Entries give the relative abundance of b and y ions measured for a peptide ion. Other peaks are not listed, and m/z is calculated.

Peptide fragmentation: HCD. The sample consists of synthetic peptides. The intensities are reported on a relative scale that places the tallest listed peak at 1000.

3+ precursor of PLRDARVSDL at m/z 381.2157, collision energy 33
* 132.102 170 y1
* 211.144 20 b2
* 241.640 20 b4++
* 355.209 160 b6++
* 404.743 20 b7++
* 448.259 180 b8++
* 466.251 210 y8++
* 482.272 140 b4
* 505.773 1000 b9++
* 522.793 280 y9++
* 553.309 20 b5
* 660.367 30 y6

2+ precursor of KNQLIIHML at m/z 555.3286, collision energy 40
* 132.102 110 y1
* 243.145 219 b2
* 263.142 342 y2
* 371.204 151 b3
* 400.201 1000 y3
* 424.261 151 b7++
* 484.288 247 b4
* 513.285 219 y4
* 597.372 493 b5
* 626.369 82 y5
* 710.456 562 b6
* 739.453 27 y6
* 847.515 96 b7
* 981.555 41 y8

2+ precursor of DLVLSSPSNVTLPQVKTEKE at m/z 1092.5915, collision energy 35
* 229.118 960 b2
* 276.155 120 y2
* 328.187 1000 b3
* 405.198 40 y3
* 441.271 160 b4
* 506.246 110 y4
* 528.303 60 b5
* 615.335 20 b6
* 634.341 220 y5
* 733.409 90 y6
* 785.428 100 y14++
* 828.944 30 y15++
* 861.468 20 y7
* 872.460 20 y16++
* 929.002 30 y17++
* 958.520 680 y8
* 1012.531 20 b10
* 1071.604 80 y9
* 1172.652 120 y10
* 1271.721 30 y11
* 1385.763 10 y12
* 1569.848 50 y14

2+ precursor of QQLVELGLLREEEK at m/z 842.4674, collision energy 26
* 147.113 180 y1
* 257.124 550 b2
* 276.155 370 y2
* 370.208 400 b3
* 405.198 40 y3
* 469.277 180 b4
* 534.241 90 y4
* 543.811 40 y9++
* 598.320 180 b5
* 608.333 90 y10++
* 657.867 90 y11++
* 690.342 220 y5
* 711.404 110 b6
* 714.409 290 y12++
* 768.425 30 b7
* 769.415 380 b13++
* 778.438 220 y13++
* 803.426 230 y6
* 881.509 40 b8
* 916.510 160 y7
* 973.531 1000 y8
* 1086.615 580 y9
* 1150.694 50 b10
* 1215.658 920 y10
* 1279.737 40 b11
* 1314.726 570 y11
* 1408.779 270 b12
* 1427.810 440 y12
* 1537.822 50 b13

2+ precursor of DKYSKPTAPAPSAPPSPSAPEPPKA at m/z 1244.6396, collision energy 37
* 218.150 60 y2
* 244.129 120 b2
* 315.203 230 y3
* 407.193 200 b3
* 412.255 1000 y4
* 494.225 100 b4
* 587.809 30 y12++
* 622.320 100 b5
* 623.327 20 y13++
* 638.351 120 y6
* 709.388 30 y7
* 719.372 30 b6
* 820.420 20 b7
* 891.457 70 b8
* 893.473 100 y9
* 974.494 20 b20++
* 980.505 20 y10
* 988.510 10 b9
* 1059.547 30 b10
* 1077.557 40 y11
* 1156.600 30 b11
* 1174.610 230 y12
* 1245.647 20 y13
* 1314.669 30 b13
* 1429.732 30 y15

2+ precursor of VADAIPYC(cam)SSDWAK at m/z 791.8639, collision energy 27
* 171.113 20 b2
* 286.140 120 b3
* 357.177 350 b4
* 404.229 10 y3
* 470.261 150 b5
* 557.237 100 y9++
* 613.779 20 y10++
* 693.320 20 y6
* 853.351 30 y7
* 1016.414 20 y8
* 1113.467 1000 y9
* 1226.551 30 y10
* 1412.615 10 y12